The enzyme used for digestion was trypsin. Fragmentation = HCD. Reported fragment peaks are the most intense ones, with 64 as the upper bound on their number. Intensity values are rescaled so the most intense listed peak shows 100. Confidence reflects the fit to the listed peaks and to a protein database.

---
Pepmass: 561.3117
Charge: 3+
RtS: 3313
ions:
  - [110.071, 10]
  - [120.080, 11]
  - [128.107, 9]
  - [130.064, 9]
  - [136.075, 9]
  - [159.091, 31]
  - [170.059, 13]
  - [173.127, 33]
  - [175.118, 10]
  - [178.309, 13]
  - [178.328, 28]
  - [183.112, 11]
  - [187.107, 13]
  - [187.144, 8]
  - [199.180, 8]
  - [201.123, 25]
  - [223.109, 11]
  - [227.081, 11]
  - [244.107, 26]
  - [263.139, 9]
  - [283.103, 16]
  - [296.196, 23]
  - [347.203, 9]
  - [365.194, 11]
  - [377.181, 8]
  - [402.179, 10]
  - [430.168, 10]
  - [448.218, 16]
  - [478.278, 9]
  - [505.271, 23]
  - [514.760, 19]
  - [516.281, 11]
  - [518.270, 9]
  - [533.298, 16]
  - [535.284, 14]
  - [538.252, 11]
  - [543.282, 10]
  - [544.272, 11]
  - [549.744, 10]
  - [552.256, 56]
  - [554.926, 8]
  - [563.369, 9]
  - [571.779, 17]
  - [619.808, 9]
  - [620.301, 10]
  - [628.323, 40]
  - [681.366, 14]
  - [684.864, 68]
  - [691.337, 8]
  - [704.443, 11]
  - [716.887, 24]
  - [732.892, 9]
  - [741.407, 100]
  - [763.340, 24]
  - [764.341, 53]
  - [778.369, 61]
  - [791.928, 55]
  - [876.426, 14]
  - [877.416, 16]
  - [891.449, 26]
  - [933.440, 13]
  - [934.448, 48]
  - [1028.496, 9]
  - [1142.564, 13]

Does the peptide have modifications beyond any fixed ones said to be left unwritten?
Nope.

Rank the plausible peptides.
VTLLINHISADGTATR
ID confidence: 0.99

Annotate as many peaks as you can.
741.407 = y14++, 684.864 = y13++, 778.369 = y8, 791.928 = y15++, 628.323 = y12++, 173.127 = a2, 891.449 = y9, 201.123 = b2, 505.271 = y5, 296.196 = b3-H2O, 514.760 = y10++, 571.779 = y11++, 1142.564 = y11, 365.194 = internal-INH, 183.112 = b2-H2O, 110.071 = H immonium, 175.118 = y1, 620.301 = y6, 478.278 = internal-LINH, 619.808 = y12-NH3++, 347.203 = y3, 1028.496 = y10, 732.892 = y14-NH3++, 691.337 = y7
Likely interfering peptide: WGIC[+125.0477]TSATR, charge 2, m/z 560.27; its peaks: 244.107 = b2, 535.284 = y5, 763.340 = y6, 876.426 = y7, 933.440 = y8